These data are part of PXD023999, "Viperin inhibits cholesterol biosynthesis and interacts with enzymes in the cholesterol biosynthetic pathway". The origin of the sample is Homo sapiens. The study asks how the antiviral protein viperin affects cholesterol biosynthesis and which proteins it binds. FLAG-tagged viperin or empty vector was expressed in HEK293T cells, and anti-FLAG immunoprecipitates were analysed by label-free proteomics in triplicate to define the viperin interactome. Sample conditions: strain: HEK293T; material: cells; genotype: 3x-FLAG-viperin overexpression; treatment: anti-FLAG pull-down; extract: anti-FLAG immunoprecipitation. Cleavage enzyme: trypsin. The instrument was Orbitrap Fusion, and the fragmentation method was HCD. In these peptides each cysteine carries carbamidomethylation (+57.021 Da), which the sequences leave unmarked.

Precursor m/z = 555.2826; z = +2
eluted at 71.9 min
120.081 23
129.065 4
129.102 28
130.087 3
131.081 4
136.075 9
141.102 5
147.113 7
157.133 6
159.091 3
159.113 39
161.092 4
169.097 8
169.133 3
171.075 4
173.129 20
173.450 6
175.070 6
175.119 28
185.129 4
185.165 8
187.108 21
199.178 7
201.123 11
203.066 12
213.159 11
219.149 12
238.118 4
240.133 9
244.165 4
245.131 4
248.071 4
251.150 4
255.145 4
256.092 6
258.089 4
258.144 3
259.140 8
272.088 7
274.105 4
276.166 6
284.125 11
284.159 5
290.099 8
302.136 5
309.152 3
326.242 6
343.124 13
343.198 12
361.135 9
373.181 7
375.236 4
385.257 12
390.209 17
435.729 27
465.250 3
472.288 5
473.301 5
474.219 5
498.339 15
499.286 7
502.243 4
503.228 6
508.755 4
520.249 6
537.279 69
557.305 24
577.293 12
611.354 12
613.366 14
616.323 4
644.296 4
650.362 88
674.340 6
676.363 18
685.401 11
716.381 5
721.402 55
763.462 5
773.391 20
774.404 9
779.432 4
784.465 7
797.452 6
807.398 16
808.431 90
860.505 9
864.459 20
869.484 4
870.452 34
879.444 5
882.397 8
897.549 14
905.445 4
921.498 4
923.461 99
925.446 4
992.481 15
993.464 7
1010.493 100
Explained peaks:
ion	m/z
imm. F	120.081
internal AL-CO	157.133
a2	159.113
b2-H2O	169.097
internal SD-CO	175.070
y1	175.119
internal AL	185.129
b2	187.108
internal SD	203.066
internal DSA-H2O	256.092
y2-NH3	259.140
internal SDS-H2O	272.088
internal DSA	274.105
y2	276.166
b3-H2O	284.125
internal SDS	290.099
b3	302.136
internal SDSA	361.135
y3-NH3	373.181
y3	390.209
y4-NH3	520.249
y4	537.279
y5	650.362
y6	721.402
y7	808.431
y8-H2O	905.445
y8	923.461
y9-H2O	992.481
y9-NH3	993.464
y9	1010.493
Peptide: VSDSALFNTR
Reliability: 0.99
Elemental formula: C47H76N14O17 | Precursor error: -0.6 ppm | Cleavages seen: 9 of 9 | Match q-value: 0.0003 | Source protein: Cytosolic phospholipase A2 (PLA2G4A, P47712) | Residues: 473-482 | Observed mass: 1108.551 Da | Termini: one end was not made by the enzyme